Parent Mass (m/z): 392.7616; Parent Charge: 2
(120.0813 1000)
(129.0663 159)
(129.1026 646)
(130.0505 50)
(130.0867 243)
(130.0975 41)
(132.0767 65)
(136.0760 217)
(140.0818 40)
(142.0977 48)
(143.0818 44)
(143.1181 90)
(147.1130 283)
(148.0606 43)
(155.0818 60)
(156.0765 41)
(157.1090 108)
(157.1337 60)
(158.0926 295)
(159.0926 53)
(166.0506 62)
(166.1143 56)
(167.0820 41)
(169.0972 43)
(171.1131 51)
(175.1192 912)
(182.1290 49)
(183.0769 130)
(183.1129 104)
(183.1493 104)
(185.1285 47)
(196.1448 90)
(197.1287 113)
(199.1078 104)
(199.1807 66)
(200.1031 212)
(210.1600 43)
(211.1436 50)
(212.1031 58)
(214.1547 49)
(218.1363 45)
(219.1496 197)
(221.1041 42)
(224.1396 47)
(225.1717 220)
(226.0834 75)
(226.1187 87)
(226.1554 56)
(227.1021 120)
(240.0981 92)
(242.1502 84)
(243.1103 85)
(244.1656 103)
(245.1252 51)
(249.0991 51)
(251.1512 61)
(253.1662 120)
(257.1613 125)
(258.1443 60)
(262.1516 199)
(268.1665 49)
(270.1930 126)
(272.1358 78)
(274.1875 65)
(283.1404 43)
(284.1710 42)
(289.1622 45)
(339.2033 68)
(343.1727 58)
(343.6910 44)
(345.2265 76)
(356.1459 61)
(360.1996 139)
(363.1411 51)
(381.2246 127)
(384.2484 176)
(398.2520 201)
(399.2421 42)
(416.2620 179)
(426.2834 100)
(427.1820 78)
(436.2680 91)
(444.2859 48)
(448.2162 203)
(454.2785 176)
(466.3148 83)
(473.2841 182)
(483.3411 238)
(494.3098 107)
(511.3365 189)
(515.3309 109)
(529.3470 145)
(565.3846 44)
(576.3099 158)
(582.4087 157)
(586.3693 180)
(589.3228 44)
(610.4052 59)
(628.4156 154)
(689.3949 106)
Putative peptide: RIIGAVR
Estimated confidence: tentative, 50%
Alternatives: RLLGAVR (tentative, 50%)
Measured neutral mass: 783.509 Da
Marked peaks (top candidate):
m/z 157.1090: y1-H2O
m/z 158.0926: y1-NH3
m/z 175.1192: y1
m/z 242.1502: int IGA
m/z 253.1662: b2-NH3
m/z 257.1613: y2-NH3
m/z 270.1930: b2
m/z 274.1875: y2
m/z 345.2265: y3
m/z 384.2484: parent-NH3^2+
m/z 483.3411: a5
m/z 494.3098: b5-NH3
m/z 511.3365: b5
m/z 515.3309: y5
m/z 582.4087: a6
m/z 610.4052: b6
m/z 628.4156: y6

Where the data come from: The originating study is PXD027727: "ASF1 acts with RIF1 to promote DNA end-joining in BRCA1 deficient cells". Source organism: Homo sapiens. Recorded for this sample: strain: HEK293T; material: cells; genotype: overexpression of SFB-tagged ASF1A; treatment: bait: SFB-ASF1A; extract: tandem affinity purification. The peptides come from proteins digested with trypsin. Instrument: Q Exactive HF (fragmentation by HCD).